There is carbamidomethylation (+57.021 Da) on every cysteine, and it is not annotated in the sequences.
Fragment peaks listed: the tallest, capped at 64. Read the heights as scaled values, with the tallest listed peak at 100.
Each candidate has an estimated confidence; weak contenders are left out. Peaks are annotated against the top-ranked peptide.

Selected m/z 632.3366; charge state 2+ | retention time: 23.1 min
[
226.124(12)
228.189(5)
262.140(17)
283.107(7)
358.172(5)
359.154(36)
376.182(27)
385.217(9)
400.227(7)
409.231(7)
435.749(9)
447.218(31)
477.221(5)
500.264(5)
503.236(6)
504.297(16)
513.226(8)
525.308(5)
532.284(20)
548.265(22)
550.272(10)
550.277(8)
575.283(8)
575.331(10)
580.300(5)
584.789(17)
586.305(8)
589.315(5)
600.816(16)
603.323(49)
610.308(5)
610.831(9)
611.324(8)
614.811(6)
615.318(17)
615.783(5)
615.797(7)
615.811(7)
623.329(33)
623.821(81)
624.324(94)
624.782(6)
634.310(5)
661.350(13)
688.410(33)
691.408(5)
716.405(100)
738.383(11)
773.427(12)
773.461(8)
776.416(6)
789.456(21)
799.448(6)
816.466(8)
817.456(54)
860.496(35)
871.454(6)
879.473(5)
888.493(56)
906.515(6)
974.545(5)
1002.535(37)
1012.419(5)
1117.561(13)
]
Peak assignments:
262.140 y(2)
358.172 y(3)-H2O
359.154 y(3)-NH3
376.182 y(3)
385.217 b(3)
400.227 b(7)-H2O++
409.231 b(7)++
435.749 b(8)-H2O++
447.218 y(4)
532.284 b(4)
548.265 y(5)
550.277 b(10)-H2O++
575.331 a(5)
603.323 b(5)
623.329 prec-H2O++
623.821 prec-NH3++
624.324 prec-NH3++ M+1
661.350 y(6)
688.410 a(6)
716.405 b(6)
789.456 a(7)
799.448 b(7)-H2O
817.456 b(7)
860.496 a(8)
888.493 b(8)
974.545 a(9)
1002.535 b(9)
1117.561 b(10)
Proposed sequence: RVEFAITANDK
Est. probability: 0.99
Lower-ranked matches: none found
Modified residues: none | Chemical formula: C55H90N16O18 | Precursor mass error: -2.6 ppm | Intensity explained: 75% | Bonds covered: 8 of 10 | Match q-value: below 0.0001 | Neutral mass: 1262.659 Da

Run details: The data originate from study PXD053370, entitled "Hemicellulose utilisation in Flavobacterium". The sample under study is from Flavobacterium sp. F52. Sample conditions: material: whole cells; medium: minimal A medium with glucose. Protein digestion was performed with trypsin. Spectra from Orbitrap Fusion.